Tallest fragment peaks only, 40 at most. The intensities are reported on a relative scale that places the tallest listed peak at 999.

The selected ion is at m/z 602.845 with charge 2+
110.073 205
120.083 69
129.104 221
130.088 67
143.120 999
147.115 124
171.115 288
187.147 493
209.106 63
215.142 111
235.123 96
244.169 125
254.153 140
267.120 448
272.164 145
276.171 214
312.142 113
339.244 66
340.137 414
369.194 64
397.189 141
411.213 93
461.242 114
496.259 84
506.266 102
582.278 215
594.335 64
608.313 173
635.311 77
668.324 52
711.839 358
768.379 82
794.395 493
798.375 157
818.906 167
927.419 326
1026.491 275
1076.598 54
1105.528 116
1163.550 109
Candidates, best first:
1. KAAENVANFLK 60%
Observed mass: 1203.675 Da
What each peak is: 147.115 = y1, 130.088 = y1-NH3, 254.153 = b3-NH3, 496.259 = b5-H2O, 594.335 = prec-NH3²⁺, 120.083 = imm. F

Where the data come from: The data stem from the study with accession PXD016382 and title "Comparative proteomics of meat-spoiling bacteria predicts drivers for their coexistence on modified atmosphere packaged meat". Conditions of this sample: material: bacterial cells; medium: meat simulation medium; time: exponential growth phase. Digest: trypsin. MS/MS on Q Exactive HF-X, fragmentation by HCD.